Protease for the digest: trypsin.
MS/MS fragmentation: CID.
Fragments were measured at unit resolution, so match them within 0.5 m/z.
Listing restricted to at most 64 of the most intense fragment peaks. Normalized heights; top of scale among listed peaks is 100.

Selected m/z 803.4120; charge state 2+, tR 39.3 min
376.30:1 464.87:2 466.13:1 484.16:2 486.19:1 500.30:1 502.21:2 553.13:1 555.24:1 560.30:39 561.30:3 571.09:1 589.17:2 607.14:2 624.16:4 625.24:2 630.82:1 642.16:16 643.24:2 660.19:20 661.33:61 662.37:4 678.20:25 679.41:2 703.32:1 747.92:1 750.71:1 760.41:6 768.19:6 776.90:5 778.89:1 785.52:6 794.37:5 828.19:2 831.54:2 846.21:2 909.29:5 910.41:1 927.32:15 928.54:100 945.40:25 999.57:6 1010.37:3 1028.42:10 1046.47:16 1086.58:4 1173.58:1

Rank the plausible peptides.
#1 ETDSSSAPAVTPSK(tmt) 0.99

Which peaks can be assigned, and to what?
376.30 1 ?
464.87 2 y7^2+
466.13 1 ?
484.16 2 ?
486.19 1 ?
500.30 1 ?
502.21 2 ?
553.13 1 ?
555.24 1 ?
560.30 39 y3
561.30 3 y3 13C
571.09 1 ?
589.17 2 ?
607.14 2 b6
624.16 4 ?
625.24 2 ?
630.82 1 ?
642.16 16 ?
643.24 2 ?
660.19 20 b7-H2O
661.33 61 y4
662.37 4 y4 13C
678.20 25 b7
679.41 2 ?
703.32 1 ?
747.92 1 ?
750.71 1 ?
760.41 6 y5
768.19 6 ?
776.90 5 ?
778.89 1 ?
785.52 6 ?
794.37 5 parent-H2O^2+
828.19 2 b9-H2O
831.54 2 ?
846.21 2 b9
909.29 5 ?
910.41 1 ?
927.32 15 b10-H2O
928.54 100 y7
945.40 25 b10
999.57 6 y8
1010.37 3 ?
1028.42 10 b11-H2O
1046.47 16 b11
1086.58 4 y9
1173.58 1 ?

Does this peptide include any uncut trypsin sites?
No missed cleavages.

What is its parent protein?
Ubiquitin carboxyl-terminal hydrolase 14 (Usp14, Q9JMA1), residues 225 to 238.

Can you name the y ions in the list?
y3, y4, y5, y7, y8 and y9.

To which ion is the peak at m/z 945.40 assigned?
m/z 945.40 is b10: the first 10 residues (ETDSSSAPAV), charge 1+.